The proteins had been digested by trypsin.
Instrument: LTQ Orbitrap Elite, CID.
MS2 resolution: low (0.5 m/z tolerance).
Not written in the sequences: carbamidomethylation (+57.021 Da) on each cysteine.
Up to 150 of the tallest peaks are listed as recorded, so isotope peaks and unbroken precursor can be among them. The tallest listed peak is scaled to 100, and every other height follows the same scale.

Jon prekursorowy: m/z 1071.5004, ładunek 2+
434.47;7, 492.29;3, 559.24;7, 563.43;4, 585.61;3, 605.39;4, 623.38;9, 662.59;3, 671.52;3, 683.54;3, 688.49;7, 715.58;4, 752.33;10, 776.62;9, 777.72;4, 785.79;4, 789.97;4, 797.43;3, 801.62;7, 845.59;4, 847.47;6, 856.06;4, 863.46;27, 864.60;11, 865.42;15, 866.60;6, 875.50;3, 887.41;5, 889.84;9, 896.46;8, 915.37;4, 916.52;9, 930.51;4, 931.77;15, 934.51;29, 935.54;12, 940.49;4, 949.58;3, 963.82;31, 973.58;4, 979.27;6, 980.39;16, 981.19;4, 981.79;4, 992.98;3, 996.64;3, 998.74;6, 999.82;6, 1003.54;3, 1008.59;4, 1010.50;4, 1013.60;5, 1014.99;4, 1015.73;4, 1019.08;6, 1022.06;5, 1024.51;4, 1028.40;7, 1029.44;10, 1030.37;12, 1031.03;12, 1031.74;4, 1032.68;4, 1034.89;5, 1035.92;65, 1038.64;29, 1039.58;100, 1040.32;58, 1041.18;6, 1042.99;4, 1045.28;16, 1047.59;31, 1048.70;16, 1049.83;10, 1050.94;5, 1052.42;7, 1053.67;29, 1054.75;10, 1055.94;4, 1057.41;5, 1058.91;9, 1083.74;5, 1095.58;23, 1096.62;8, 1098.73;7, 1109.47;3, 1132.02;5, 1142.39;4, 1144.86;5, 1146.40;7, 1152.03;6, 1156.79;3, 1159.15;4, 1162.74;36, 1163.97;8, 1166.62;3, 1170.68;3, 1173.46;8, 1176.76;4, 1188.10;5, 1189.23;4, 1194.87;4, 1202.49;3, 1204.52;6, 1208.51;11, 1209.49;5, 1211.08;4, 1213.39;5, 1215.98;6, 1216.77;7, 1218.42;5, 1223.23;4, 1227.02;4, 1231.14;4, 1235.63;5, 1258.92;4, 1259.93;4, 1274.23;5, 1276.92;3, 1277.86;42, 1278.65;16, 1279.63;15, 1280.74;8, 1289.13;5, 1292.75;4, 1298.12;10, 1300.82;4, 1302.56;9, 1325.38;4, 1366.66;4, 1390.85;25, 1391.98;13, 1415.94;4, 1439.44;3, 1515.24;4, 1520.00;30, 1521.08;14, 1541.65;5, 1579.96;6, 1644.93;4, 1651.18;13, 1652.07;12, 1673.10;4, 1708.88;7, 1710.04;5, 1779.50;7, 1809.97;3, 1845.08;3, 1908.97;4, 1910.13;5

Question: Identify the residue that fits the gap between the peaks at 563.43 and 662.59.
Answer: The difference is 99.16, which corresponds to valine (V), residue mass 99.07.

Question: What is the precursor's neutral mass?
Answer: With 1.00728 as the proton mass, (m/z − 1.00728) × 2 = 2140.986 Da.

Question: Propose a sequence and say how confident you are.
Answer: SEM[+15.9949]KMEIDDLASNVETVSK
Est. probability: 95%
Other candidates: none

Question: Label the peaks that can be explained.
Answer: 434.47 (y4) | 563.43 (y5) | 662.59 (y6) | 776.62 (y7) | 863.46 (y8) | 934.51 (y9) | 1047.59 (y10) | 1162.74 (y11) | 1277.86 (y12) | 1390.85 (y13) | 1520.00 (y14) | 963.82 (y17(2+)) | 492.29 (b4) | 623.38 (b5) | 752.33 (b6) | 865.42 (b7) | 980.39 (b8) | 1095.58 (b9) | 1208.51 (b10) | 1366.66 (b12) | 1708.88 (b15) | 1809.97 (b16) | 845.59 (y8-18) | 916.52 (y9-18) | 605.39 (b5-18) | 847.47 (b7-18) | 777.72 (y7 M+1) | 864.60 (y8 M+1) | 866.60 (b7 M+1) | 935.54 (y9 M+1) | 981.19 (b8 M+1) | 1048.70 (y10 M+1) | 1096.62 (b9 M+1) | 1209.49 (b10 M+1) | 1391.98 (y13 M+1) | 1521.08 (y14 M+1) | 1710.04 (b15 M+1)

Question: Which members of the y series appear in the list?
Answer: y4, y5, y6, y7, y8, y9, y10, y11, y12, y13, y14 and y17.

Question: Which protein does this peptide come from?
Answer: Myosin-2 (Myh2, G3UW82), residues 1229 to 1247.

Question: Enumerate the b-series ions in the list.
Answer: b4, b5, b6, b7, b8, b9, b10, b12, b15 and b16.

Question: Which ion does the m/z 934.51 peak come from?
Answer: m/z: 934.51 | Ion: y9 | Description: the last 9 residues (ASNVETVSK), charge 1+